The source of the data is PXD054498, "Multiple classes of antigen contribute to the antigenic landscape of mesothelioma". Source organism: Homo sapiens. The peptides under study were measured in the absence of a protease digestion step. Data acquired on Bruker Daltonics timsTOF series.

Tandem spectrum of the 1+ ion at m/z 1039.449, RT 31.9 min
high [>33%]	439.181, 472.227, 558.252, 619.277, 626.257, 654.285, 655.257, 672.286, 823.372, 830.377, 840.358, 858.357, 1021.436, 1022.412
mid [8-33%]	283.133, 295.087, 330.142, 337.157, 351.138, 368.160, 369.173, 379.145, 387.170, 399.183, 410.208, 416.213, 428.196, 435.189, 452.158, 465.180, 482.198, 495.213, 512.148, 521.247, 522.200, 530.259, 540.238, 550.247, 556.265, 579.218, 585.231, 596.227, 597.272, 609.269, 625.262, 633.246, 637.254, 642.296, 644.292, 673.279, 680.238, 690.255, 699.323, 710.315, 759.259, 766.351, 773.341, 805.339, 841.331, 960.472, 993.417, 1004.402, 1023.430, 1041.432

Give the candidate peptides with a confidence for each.
SEGGLGGNWY, 99%

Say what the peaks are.
  368.160 y2
  482.198 y3
  596.227 y5
  766.351 y7
  823.372 y8
  558.252 b7
  672.286 b8
  858.357 b9
  579.218 y5-NH3
  540.238 b7-H2O
  654.285 b8-H2O
  655.257 b8-NH3
  840.358 b9-H2O
  841.331 b9-NH3
  530.259 a7
  644.292 a8
  830.377 a9
  1021.436 precursor-H2O
  1022.412 precursor-NH3
  673.279 b8 M+1
  1023.430 precursor-NH3 M+1

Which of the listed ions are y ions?
y2, y3, y5, y7 and y8.

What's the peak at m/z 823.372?
Peak m/z 823.372 -> y8: the last 8 residues (GGLGGNWY), charge 1+.